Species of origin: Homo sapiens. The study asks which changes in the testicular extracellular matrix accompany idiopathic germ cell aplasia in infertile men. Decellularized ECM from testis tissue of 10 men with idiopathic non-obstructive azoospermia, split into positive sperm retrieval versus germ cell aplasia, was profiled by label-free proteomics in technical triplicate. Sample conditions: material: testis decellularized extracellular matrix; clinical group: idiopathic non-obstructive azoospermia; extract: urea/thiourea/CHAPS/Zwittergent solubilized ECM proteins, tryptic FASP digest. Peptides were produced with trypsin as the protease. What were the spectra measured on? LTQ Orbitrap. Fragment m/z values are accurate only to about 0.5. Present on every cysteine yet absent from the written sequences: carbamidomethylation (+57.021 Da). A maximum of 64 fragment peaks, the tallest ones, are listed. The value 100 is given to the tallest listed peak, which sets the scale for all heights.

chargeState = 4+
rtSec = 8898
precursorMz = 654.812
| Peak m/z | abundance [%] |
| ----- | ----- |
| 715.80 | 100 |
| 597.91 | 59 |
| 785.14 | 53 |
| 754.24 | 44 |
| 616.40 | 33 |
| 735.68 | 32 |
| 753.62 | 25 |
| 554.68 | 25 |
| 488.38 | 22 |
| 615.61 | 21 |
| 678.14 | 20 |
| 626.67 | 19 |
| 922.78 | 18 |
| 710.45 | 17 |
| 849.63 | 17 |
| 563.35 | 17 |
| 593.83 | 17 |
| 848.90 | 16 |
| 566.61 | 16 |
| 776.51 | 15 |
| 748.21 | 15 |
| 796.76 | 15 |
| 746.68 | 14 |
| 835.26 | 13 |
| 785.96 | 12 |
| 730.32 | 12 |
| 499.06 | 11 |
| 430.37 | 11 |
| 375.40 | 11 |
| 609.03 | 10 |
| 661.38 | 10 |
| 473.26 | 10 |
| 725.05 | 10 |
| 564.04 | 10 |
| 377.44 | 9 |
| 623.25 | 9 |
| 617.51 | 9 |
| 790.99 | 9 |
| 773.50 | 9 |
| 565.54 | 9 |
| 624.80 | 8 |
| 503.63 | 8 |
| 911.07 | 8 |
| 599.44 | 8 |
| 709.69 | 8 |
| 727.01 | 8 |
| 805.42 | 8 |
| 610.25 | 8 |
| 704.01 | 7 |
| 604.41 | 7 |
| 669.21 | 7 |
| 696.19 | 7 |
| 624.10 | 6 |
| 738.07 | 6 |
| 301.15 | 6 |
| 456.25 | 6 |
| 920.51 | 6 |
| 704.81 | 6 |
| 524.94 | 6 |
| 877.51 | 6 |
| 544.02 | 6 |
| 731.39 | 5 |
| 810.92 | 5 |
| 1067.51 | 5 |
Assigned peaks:
y3 375.40
y4 488.38
y5 616.40
y6 753.62
y6++ 377.44
y8++ 499.06
y9++ 563.35
y11++ 678.14
y12++ 735.68
y13++ 785.14
y14++ 848.90
y14+++ 566.61
y15++ 922.78
y15+++ 615.61
y16+++ 661.38
y17+++ 715.80
y19+++ 796.76
b4 473.26
b6 773.50
b7 920.51
b8++ 524.94
b12++ 746.68
b13++ 810.92
y5-NH3 599.44
b4-NH3 456.25
y5 isotope 617.51
Ranking:
* (+43.01)-ADKDYHFKVDNDENEHQLSLR [favoured]
* ADK(+43.01)DYHFKVDNDENEHQLSLR [outside chance]
The site of the modification is ambiguous.
Species: Homo sapiens